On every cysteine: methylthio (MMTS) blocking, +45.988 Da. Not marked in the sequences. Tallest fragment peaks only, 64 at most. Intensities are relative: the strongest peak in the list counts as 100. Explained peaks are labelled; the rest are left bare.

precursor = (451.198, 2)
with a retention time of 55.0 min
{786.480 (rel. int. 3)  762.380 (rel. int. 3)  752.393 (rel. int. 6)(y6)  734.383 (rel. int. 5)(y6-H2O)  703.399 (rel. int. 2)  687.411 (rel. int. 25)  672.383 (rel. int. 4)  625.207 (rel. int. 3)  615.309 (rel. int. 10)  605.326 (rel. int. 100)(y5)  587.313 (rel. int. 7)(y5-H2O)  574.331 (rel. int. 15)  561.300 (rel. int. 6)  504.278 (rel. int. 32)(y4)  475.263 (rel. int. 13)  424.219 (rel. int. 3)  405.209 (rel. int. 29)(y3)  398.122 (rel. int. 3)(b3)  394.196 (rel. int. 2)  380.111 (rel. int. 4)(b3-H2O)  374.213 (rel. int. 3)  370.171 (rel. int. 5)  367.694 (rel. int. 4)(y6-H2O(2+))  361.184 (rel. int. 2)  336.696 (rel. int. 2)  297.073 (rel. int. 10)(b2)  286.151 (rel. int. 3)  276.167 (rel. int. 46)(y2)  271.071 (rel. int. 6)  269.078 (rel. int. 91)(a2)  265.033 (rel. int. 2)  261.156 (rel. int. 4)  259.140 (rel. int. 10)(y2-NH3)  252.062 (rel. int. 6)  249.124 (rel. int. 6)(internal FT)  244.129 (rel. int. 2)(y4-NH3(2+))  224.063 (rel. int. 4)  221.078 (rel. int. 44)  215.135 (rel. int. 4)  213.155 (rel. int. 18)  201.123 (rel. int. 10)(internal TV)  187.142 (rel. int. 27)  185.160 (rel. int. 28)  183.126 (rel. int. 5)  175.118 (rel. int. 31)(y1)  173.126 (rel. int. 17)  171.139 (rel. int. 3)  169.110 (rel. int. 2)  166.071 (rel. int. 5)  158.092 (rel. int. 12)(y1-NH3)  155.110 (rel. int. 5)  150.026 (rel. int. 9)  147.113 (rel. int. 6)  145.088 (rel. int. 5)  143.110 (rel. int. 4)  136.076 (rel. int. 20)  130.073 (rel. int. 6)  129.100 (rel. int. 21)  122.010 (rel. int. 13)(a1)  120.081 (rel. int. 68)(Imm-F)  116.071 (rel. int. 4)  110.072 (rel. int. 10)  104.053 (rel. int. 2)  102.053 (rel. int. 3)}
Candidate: CFTVETR, 0.99
Mods: only the fixed ones
Formula: C37H60N10O12S2
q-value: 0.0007
Peptide ends: one end was not made by the enzyme
Order taken from the database: none

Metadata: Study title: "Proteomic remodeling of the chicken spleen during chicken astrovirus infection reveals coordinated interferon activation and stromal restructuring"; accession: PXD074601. The biological material was derived from Gallus gallus. The sample: strain: specific-pathogen-free White Leghorn; material: spleen; time: 4 days post-infection. The proteins were cleaved with trypsin. The experiment used Q Exactive as its mass spectrometer.